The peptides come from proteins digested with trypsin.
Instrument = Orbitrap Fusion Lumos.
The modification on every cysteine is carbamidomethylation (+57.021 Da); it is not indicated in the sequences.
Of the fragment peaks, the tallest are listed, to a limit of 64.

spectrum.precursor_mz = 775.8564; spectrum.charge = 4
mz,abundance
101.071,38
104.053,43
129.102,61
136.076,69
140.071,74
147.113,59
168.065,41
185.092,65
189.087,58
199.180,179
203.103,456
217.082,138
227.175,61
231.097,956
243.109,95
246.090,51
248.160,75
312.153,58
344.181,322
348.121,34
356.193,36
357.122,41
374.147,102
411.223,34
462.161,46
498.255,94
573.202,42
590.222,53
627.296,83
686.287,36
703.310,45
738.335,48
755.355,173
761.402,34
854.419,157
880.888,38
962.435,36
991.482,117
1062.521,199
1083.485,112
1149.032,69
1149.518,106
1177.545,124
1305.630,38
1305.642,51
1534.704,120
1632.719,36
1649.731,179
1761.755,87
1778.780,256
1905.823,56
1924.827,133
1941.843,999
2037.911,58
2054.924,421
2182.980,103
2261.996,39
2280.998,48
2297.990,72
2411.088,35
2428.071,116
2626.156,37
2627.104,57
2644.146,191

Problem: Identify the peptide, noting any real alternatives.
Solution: TEIISEMNQIYEDNDKDAHVQESYTK (prob. 0.99)

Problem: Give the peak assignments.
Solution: immonium Q = 101.071; immonium M = 104.053; y1-H2O = 129.102; immonium Y = 136.076; y1 = 147.113; internal-SE-CO = 189.087; internal-II-CO = 199.180; a2 = 203.103; internal-SE = 217.082; internal-II = 227.175; b2 = 231.097; internal-NQ = 243.109; internal-MN = 246.090; y2 = 248.160; b3 = 344.181; internal-SEM = 348.121; internal-NQI = 356.193; internal-MNQ = 374.147; y3 = 411.223; internal-SEMN = 462.161; y4 = 498.255; y5 = 627.296; y6-NH3 = 738.335; y6 = 755.355; y7 = 854.419; y15-H2O 2+ = 880.888; b16 2+ = 962.435; y8 = 991.482; y9 = 1062.521; y18-NH3 2+ = 1083.485; y10 = 1177.545; y11 = 1305.642; y13 = 1534.704; y14-NH3 = 1632.719; y14 = 1649.731; y15-NH3 = 1761.755; y15 = 1778.780; y16-NH3 = 1924.827; y16 = 1941.843; y17-NH3 = 2037.911; y17 = 2054.924; y18 = 2182.980; y20 = 2428.071; y22-NH3 = 2627.104; y22 = 2644.146

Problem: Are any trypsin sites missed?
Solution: The chain stayed uncut after K16, which makes 1.

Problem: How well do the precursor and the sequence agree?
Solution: The computed m/z is 775.8567; the error is therefore -0.4 ppm.